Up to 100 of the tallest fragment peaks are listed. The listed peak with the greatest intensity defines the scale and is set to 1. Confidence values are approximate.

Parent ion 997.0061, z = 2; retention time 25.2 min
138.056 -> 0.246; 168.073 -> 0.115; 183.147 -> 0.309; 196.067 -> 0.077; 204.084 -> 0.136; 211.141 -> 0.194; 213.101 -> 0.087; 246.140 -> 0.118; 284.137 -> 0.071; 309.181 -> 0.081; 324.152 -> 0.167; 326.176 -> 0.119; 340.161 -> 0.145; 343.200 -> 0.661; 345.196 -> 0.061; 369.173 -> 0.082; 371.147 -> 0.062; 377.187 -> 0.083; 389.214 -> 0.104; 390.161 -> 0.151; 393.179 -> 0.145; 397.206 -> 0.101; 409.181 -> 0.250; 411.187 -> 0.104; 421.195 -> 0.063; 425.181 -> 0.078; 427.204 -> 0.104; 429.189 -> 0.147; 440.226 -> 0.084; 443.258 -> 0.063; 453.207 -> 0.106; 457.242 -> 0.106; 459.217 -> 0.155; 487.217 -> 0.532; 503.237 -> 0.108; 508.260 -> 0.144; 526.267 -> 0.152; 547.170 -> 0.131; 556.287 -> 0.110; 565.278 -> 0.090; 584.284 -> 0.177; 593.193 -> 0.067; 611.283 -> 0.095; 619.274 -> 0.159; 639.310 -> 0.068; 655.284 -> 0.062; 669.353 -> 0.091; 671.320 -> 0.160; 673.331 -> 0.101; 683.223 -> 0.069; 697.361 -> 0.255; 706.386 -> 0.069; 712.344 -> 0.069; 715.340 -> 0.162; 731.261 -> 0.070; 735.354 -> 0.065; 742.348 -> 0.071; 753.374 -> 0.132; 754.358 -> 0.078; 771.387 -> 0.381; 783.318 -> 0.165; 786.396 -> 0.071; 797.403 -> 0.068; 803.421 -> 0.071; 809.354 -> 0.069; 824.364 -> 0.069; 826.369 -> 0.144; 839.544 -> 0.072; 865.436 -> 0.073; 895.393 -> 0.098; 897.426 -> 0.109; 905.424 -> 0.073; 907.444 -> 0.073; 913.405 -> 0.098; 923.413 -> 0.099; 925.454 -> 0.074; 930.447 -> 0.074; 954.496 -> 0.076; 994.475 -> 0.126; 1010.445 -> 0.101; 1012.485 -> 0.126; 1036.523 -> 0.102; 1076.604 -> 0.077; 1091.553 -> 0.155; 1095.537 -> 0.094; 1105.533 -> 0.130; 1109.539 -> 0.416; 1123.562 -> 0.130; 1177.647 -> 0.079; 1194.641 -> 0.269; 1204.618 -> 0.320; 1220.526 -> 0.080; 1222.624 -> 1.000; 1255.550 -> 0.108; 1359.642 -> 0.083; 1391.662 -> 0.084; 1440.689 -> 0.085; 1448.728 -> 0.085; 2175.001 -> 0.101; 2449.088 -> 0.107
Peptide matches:
1. LPPPEYPNQSVPETTPLN (90%)
Formula: C90H137N21O30
Monoisotopic mass: 1991.9840 Da
Intensity explained: 30%
Cleavages seen: 8 of 17
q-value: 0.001
Protein: Dystroglycan 1 (DAG1, Q14118)
Position in protein: 826-843
Organism: Homo sapiens
Residues whose order the peaks leave open: L1-P2, P3-Y6, P7-Q9, P12-E13, L17-N18
Peak labels:
* 183.147 = a(2)
* 211.141 = b(2)
* 246.140 = y(2)
* 326.176 = y(3)-NH3
* 343.200 = y(3)
* 526.267 = int(PNQSV)
* 697.361 = b(6)
* 753.374 = y(7)-H2O
* 754.358 = y(7)-NH3
* 771.387 = y(7)
* 1036.523 = b(9)
* 1105.533 = b(10)-H2O
* 1123.562 = b(10)
* 1204.618 = b(11)-H2O
* 1222.624 = b(11)
* 1448.728 = b(13)

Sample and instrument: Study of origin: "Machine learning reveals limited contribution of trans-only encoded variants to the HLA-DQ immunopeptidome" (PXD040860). Sample origin: Homo sapiens. The sample: run type: fraction series; strain: IHW09043; material: HLA-homozygous B lymphoblastoid cells; medium: RPMI with 15% fetal bovine serum and sodium pyruvate; extract: HLA-DQ-bound peptides (SPVL3 antibody affinity eluate); fraction: RP-HPLC fraction 20. Enzyme: none (no digestion step). Data were collected on TripleTOF 5600.